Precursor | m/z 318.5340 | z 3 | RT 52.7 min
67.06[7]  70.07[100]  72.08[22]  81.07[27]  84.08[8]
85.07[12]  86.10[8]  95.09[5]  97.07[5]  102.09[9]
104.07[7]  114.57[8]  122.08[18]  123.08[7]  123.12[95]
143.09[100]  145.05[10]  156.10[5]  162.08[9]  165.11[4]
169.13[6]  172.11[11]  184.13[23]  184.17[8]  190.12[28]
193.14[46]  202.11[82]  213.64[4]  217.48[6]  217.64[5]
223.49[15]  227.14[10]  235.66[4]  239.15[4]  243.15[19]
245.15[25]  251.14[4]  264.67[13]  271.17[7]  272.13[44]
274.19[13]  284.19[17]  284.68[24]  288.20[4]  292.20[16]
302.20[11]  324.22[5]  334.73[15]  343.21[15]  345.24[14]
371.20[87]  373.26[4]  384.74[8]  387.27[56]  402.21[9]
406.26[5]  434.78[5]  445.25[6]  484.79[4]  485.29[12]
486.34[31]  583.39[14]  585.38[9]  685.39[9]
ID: RDVPVVRL, probability 98%
Mods: none
Elemental formula: C42H76N14O11
Calculated mass: 952.5818 Da
Precursor error: -1.7 ppm
Matched intensity: 33%
Backbone bonds with an ion: 5 of 7
Species: Homo sapiens
Measured neutral mass: 952.580 Da
Order not shown by the fragments: R1-D2, R7-L8
Ion assignments:
70.07  Imm-P
72.08  Imm-V
86.10  Imm-L/I
271.17  y_2-NH3
272.13  b_2
288.20  y_2
292.20  y_5^2
343.21  a_3
371.20  b_3
387.27  y_3
486.34  y_4
583.39  y_5

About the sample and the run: Origin (species): Homo sapiens. Conditions of this sample: strain: HMy2.C1R transfected with HLA-B*40:02; material: B lymphoblastoid cells; extract: HLA class I-bound peptides (W6/32 immunoaffinity, acid elution). The peptides went into the measurement without being digested by a protease. Acquisition details: instrument Q Exactive, fragmentation HCD.